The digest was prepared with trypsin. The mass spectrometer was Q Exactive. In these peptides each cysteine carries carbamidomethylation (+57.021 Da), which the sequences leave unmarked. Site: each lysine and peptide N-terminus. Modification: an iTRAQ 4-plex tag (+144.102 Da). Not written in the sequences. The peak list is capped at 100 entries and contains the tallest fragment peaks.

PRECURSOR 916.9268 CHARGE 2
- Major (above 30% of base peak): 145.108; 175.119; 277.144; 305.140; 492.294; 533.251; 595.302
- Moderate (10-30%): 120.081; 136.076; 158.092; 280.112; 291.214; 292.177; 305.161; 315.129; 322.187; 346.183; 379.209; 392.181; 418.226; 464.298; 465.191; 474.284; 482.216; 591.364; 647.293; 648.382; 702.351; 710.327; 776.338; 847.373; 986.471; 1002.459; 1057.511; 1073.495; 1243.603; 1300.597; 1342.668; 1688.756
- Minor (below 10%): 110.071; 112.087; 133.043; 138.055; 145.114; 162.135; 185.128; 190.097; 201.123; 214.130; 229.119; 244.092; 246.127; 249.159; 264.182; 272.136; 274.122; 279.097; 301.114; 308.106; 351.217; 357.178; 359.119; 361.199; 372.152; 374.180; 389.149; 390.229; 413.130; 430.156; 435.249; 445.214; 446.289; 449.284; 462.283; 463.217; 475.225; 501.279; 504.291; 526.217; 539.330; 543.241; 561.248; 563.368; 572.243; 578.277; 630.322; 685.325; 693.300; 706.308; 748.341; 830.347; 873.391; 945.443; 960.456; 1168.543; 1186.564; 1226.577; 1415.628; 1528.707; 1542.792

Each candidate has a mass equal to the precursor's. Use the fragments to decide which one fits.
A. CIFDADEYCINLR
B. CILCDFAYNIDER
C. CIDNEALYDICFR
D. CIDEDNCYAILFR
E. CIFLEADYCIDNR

The answer is C.

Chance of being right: 99%
Marked peaks:
* 175.119 = y1 +R
* 322.187 = y2 +F
* 482.216 = y3 +C
* 595.302 = y4 +I
* 710.327 = y5 +D
* 873.391 = y6 +Y
* 986.471 = y7 +L
* 1057.511 = y8 +A
* 1186.564 = y9 +E
* 1300.597 = y10 +N
* 1415.628 = y11 +D
* 1528.707 = y12 +I
* 305.140 = b1 +C
* 418.226 = b2 +I
* 533.251 = b3 +D
* 647.293 = b4 +N
* 776.338 = b5 +E
* 847.373 = b6 +A
* 960.456 = b7 +L
* 158.092 = y1-NH3
* 305.161 = y2-NH3
* 465.191 = y3-NH3
* 578.277 = y4-NH3
* 693.300 = y5-NH3
* 1168.543 = y9-H2O
* 830.347 = b6-NH3
* 277.144 = a1
* 390.229 = a2
* 748.341 = a5
* 185.128 = internal-AL
* 201.123 = internal-ID-CO
* 229.119 = internal-ID
* 244.092 = internal-NE
* 246.127 = internal-IC-CO
* 274.122 = internal-IC
* 279.097 = internal-YD
* 280.112 = internal-CF-CO
* 308.106 = internal-CF
* 315.129 = internal-NEA
* 359.119 = internal-DNE
* 389.149 = internal-DIC
* 392.181 = internal-LYD
* 430.156 = internal-DNEA
* 463.217 = internal-ALYD
* 112.087 = imm. R-NH3
* 120.081 = imm. F
* 133.043 = imm. C(cam)
* 136.076 = imm. Y
* 145.108 = tag ion